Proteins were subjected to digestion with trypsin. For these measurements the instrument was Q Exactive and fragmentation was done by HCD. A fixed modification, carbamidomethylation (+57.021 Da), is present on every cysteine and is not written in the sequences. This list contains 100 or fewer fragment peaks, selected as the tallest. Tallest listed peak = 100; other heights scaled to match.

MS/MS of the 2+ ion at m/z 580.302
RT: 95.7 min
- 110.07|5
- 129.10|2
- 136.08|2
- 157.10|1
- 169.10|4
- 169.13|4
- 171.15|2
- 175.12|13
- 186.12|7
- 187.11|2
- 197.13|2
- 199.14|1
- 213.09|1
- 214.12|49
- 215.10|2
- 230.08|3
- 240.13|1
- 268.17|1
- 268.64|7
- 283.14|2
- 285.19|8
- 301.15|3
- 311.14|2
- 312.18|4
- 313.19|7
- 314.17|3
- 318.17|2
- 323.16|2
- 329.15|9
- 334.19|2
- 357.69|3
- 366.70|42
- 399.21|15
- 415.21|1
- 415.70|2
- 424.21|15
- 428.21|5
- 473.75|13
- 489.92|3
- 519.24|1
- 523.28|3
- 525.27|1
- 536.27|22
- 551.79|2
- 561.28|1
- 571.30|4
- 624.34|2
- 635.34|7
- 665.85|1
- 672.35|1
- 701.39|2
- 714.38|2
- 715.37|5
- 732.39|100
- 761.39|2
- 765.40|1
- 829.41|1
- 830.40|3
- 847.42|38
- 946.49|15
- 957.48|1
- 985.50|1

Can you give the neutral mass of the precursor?
1158.589 Da. Working: subtract the proton mass 1.00728 from the m/z, then multiply by 2.

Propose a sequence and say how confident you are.
#1 GGVVDPVHSHR - 99%

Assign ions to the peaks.
imm(H)	110.07
int. GV-CO	129.10
int. GV	157.10
int. PV-CO	169.13
int. VV-CO	171.15
y1+	175.12
a3+	186.12
int. VD-CO	187.11
int. PV	197.13
int. VV	199.14
int. DP	213.09
b3+	214.12
int. VD	215.10
a4+	285.19
b4+	313.19
y5++	318.17
int. PVH	334.19
y6-H2O++	357.69
y6++	366.70
y3+	399.21
y7-H2O++	415.21
y7++	424.21
b5+	428.21
y8++	473.75
y4-NH3+	519.24
y9++	523.28
b6+	525.27
y4+	536.27
y10++	551.79
prec-H2O++	571.30
b7+	624.34
y5+	635.34
y6-H2O+	714.38
y6-NH3+	715.37
y6+	732.39
b8+	761.39
y7-H2O+	829.41
y7-NH3+	830.40
y7+	847.42
y8+	946.49

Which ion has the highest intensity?
m/z 732.39 is labelled y6+, which refers to the last 6 residues (PVHSHR), charge 1+.

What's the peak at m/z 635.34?
What appears at m/z 635.34 is y5+, namely the last 5 residues (VHSHR), charge 1+.